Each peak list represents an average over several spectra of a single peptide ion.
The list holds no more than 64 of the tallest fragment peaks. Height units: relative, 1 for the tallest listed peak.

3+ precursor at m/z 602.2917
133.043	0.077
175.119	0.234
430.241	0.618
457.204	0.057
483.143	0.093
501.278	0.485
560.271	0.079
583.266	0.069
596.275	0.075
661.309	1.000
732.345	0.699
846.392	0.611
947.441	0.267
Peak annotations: y1 +R 175.119; y4 +PSA 430.241; y5 +A 501.278; y6 +C(+57.02) 661.309; y7 +A 732.345; y8 +N 846.392; y9 +T 947.441; Imm-C(cam) 133.043
Peptide matches:
1. SNSNVVVGTTNAC(+57.02)APSAR 0.90
Mods: carbamidomethylation on C13
Elemental formula: C71H121N25O28S
Theoretical neutral mass: 1803.8534 Da
Matched intensity: 91%
From protein: Keratin, type II cuticular Hb6 (KRT86, O43790)
Position in protein: 458-475
Residues whose order the peaks leave open: S1-T9, P15-A17

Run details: Origin (species): Homo sapiens. The spectra were recorded with HCD fragmentation.